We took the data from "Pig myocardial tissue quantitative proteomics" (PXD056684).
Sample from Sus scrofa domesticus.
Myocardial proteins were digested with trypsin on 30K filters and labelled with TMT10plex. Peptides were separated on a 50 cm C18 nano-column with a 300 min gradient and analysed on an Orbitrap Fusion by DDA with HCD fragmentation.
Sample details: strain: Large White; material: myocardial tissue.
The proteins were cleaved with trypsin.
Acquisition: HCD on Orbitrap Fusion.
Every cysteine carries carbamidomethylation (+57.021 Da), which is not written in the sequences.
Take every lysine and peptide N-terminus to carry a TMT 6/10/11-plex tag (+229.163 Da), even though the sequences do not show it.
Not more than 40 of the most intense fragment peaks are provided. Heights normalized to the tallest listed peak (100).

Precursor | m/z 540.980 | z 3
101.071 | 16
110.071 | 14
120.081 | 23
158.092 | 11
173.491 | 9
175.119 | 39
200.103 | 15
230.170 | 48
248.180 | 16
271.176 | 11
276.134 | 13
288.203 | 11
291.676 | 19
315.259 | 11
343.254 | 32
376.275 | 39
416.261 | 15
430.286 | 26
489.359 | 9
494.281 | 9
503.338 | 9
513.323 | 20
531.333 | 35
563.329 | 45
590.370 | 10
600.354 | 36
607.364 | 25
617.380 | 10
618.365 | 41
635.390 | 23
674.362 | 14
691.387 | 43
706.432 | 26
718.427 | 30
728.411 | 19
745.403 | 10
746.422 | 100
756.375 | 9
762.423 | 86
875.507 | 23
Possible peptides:
1. LSTSQIAQFQIR [near certain, 99%]
Modified residues: only the fixed ones; Formula: C69[13C]4H122N19[15N]O21; Calculated monoisotopic mass: 1619.9198 Da; Explained intensity: 79%; Order taken from the database: none
Fragment matches:
- 746.422: b5
- 762.423: y6
- 230.170: intact tag
- 563.329: y4
- 691.387: y5
- 618.365: b4
- 175.119: y1
- 600.354: b4-H2O
- 531.333: b3
- 343.254: b1
- 718.427: a5
- 430.286: b2
- 120.081: imm F
- 875.507: y7
- 513.323: b3-H2O
- 728.411: b5-H2O
- 101.071: imm Q
- 200.103: AQ internal
- 416.261: y3
- 674.362: y5-NH3
- 276.134: QF internal
- 158.092: y1-NH3
- 271.176: y2-NH3
- 315.259: a1
- 288.203: y2
- 745.403: y6-NH3
- 590.370: a4
- 503.338: a3